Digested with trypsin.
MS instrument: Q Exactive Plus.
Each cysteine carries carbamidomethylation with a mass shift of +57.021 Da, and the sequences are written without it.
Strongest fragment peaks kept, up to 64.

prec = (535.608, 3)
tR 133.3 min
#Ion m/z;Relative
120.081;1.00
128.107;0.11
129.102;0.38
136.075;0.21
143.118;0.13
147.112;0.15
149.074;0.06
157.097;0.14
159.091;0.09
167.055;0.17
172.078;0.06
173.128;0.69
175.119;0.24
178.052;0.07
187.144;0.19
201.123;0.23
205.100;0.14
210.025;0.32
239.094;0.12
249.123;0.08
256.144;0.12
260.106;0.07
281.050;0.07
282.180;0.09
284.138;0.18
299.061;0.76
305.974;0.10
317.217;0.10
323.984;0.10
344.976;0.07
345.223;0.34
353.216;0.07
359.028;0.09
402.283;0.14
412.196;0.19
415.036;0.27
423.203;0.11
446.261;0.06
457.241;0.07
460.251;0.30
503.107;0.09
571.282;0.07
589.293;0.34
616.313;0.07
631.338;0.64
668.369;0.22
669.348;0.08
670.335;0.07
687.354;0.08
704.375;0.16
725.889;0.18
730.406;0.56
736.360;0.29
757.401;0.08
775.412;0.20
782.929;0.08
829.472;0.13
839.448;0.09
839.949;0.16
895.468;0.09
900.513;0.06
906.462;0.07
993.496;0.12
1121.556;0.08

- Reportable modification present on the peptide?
  Nope.

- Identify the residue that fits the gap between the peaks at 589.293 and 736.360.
  The gap amounts to 147.067; the matching residue is phenylalanine (F) at residue mass 147.068.

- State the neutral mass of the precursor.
  Result 1603.802 Da; calc: (m/z − 1.00728) × 3.

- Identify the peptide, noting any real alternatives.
  SLPWQSGLFEDGLR
Est. probability: 99%

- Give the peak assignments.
  120.081 imm. F | 159.091 imm. W | 173.128 a2 | 175.119 y1 | 201.123 b2 | 345.223 y3 | 412.196 int(PWQ) | 460.251 y4 | 571.282 y5-H2O | 589.293 y5 | 736.360 y6 | 906.462 y8 | 993.496 y9 | 1121.556 y10
Probable co-eluting peptide: QFFPLAAVVGQEGIK/3 at m/z 535.30, with 147.112 y1 | 317.217 y3 | 423.203 b3 | 446.261 y4 | 631.338 y6 | 704.375 b6 | 730.406 y7 | 775.412 b7 | 829.472 y8 | 900.513 y9